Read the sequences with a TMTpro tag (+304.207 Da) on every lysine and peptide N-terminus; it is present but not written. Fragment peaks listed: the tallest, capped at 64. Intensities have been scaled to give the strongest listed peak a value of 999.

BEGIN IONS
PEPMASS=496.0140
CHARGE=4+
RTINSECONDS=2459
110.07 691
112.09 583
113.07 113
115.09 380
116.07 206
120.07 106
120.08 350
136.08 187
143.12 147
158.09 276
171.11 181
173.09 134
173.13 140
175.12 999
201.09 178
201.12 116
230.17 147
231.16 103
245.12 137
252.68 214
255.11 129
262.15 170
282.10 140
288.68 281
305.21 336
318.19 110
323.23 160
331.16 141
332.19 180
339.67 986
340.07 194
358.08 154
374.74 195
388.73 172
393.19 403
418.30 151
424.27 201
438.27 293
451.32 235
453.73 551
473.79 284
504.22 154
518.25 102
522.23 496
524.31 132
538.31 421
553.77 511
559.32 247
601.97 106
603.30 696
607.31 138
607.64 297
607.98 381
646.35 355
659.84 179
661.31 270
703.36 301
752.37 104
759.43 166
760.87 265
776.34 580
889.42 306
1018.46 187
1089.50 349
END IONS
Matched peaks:
m/z 112.09: Imm-R-NH3
m/z 143.12: VA-CO internal
m/z 158.09: y1-NH3
m/z 171.11: VA internal
m/z 173.09: AE-CO internal
m/z 173.13: SI-CO internal
m/z 175.12: y1
m/z 201.09: AE internal
m/z 201.12: SI internal
m/z 231.16: b1^2
m/z 245.12: y2-NH3
m/z 262.15: y2
m/z 288.68: b2^2
m/z 305.21: cleaved tag
m/z 331.16: y5-NH3^2
m/z 332.19: b3^2
m/z 339.67: y5^2
m/z 388.73: b4^2
m/z 393.19: y3
m/z 438.27: b5^2
m/z 453.73: y7^2
m/z 473.79: b6^2
m/z 504.22: y4-H2O
m/z 518.25: y8^2
m/z 522.23: y4
m/z 538.31: b7^2
m/z 553.77: y9^2
m/z 559.32: b2-NH3
m/z 603.30: y10^2
m/z 646.35: b3-NH3
m/z 659.84: y11^2
m/z 661.31: y5-NH3
m/z 703.36: y12^2
m/z 759.43: b4-NH3
m/z 760.87: y13^2
m/z 776.34: y6-NH3
m/z 889.42: y7-NH3
m/z 1018.46: y8-NH3
m/z 1089.50: y9-NH3
Peptide call: RDSIVAELDREMSR
Confidence: firm
Mods: only the fixed ones
Share of listed intensity explained: 70%
Bonds covered: 12 of 13
Taxon: Homo sapiens
Neutral mass: 1980.027 Da
Order not shown by the fragments: L8-D9

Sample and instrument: The sample was sourced from Homo sapiens. Sample details: strain: LNCaP; material: nuclear lysate. Proteolysis: trypsin. Fragmentation by HCD; spectra measured on Orbitrap Exploris 480.